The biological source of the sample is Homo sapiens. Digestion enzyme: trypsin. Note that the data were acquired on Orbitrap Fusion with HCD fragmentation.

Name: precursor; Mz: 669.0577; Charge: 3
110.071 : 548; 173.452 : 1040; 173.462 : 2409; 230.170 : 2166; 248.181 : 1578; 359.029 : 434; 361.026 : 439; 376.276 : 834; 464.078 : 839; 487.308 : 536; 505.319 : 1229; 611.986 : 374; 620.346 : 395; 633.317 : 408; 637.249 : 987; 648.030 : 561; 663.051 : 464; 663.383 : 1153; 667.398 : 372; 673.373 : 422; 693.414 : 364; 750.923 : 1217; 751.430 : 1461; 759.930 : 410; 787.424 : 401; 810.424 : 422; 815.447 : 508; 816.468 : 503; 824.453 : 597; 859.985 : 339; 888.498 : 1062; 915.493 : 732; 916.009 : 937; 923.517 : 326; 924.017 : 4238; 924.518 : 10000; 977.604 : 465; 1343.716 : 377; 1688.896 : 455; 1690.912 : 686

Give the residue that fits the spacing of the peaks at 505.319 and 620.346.
Spacing 115.027 -> aspartate (D), residue mass 115.027.

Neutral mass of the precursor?
Evaluating 3 × (m/z − 1.00728) gives 2004.151 Da.

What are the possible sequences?
- [+229.1629]-GSIGENQIK[+229.1629]DEK[+229.1629], 99%

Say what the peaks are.
tag ion: 230.170
y1: 376.276
b3: 487.308
y2: 505.319
y3: 620.346
prec-H2O+++: 663.051
prec-NH3+++: 663.383
b5: 673.373
b9++: 693.414
b10++: 750.923
b10++ isotope: 751.430
y9++: 759.930
b11++: 815.447
y10++: 816.468
y11++: 859.985
y4: 977.604

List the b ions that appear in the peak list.
b3, b5, b9, b10 and b11.